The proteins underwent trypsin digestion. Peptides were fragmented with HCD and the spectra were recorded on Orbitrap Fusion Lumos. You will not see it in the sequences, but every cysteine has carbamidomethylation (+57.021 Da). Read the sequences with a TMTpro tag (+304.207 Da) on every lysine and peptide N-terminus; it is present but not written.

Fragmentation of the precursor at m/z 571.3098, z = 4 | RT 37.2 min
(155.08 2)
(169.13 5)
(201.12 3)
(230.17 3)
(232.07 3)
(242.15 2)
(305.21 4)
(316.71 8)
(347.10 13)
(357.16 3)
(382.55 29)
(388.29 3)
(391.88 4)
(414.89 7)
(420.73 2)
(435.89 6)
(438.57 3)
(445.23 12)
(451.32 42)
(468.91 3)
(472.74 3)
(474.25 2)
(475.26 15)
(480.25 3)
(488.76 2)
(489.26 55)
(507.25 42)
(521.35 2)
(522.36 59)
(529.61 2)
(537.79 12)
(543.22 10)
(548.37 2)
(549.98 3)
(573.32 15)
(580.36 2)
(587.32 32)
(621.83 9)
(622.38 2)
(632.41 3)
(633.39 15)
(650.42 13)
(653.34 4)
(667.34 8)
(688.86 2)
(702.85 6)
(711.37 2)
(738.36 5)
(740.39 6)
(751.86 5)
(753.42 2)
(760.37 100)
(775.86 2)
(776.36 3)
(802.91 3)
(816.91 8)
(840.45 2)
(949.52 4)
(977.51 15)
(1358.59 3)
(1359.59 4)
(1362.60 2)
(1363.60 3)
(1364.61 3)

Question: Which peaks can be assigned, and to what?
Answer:
451.32 → y1 +K
522.36 → y2 +A
650.42 → y3 +Q
753.42 → b3 +RYE
840.45 → b4 +S
420.73 → b4^2
977.51 → b5 +H
489.26 → b5^2
537.79 → b6^2 +P
587.32 → b7^2 +V
391.88 → b7^3
667.34 → b8^2 +C
445.23 → b8^3
702.85 → b9^2 +A
468.91 → b9^3
760.37 → b10^2 +D
507.25 → b10^3
816.91 → b11^2 +L
632.41 → y3-H2O
633.39 → y3-NH3
480.25 → b5-H2O^2
751.86 → b10-NH3^2
949.52 → a5
232.07 → CA internal
242.15 → LQ internal
347.10 → CAD internal
357.16 → PVC internal
543.22 → PVCAD internal
305.21 → intact tag

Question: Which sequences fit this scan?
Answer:
- RYESHPVCADLQAK [99%]

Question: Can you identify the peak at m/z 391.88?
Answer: The annotation at m/z 391.88 is b7^3, which stands for the first 7 residues (RYESHPV), charge 3+.